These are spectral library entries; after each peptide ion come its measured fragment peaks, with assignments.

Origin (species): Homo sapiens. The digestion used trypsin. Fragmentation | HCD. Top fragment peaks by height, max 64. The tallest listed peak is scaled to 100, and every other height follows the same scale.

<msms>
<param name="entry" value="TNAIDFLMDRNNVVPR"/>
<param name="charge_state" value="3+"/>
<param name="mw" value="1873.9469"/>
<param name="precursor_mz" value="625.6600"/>
<mass>110.07 120.08 129.07 129.10 136.08 147.11 157.14 158.09 171.08 175.12 188.11 199.07 200.14 207.12 209.14 216.10 235.11 237.14 242.12 255.15 272.18 287.14 322.19 337.19 355.20 371.24 372.22 398.22 427.76 435.28 485.27 550.31 550.79 605.30 607.34 610.32 617.39 640.42 679.40 680.87 682.36 691.86 729.88 730.37 738.38 743.44 744.45 753.51 756.89 762.44 763.44 765.43 794.93 825.92 830.45 832.43 887.47 901.55 920.54 995.64 1014.63 1113.70 1219.64 1313.63</mass>
<intensity>10.35 17.02 7.48 17.86 25.54 4.19 5.00 3.97 5.88 9.40 3.94 5.39 5.39 7.61 13.33 44.21 8.47 12.37 4.88 6.65 8.93 30.47 6.64 4.33 20.84 4.24 5.95 3.58 17.65 13.93 3.88 15.49 10.46 5.21 15.55 10.06 13.42 8.72 5.98 44.07 4.26 5.66 5.11 4.83 100.00 12.16 5.99 8.09 7.35 3.75 4.31 5.57 46.41 4.17 66.16 4.01 6.07 3.52 3.84 4.44 16.08 3.91 9.66 5.23</intensity>
<assignment>"" "imm F" "" "" "" "" "" "y1-NH3" "" "y1" "a2" "b2-NH3" "" "" "" "b2" "" "" "" "y2-NH3" "y2" "b3" "" "" "" "y3" "" "" "y7++" "" "y8++" "" "y9++" "" "y10++" "" "" "" "" "y11++" "" "" "y12-NH3++" "" "y12++" "" "" "" "" "" "" "" "y13++" "" "y14++" "" "y15++" "" "" "" "" "" "" ""</assignment>
</msms>
Estimated confidence: confident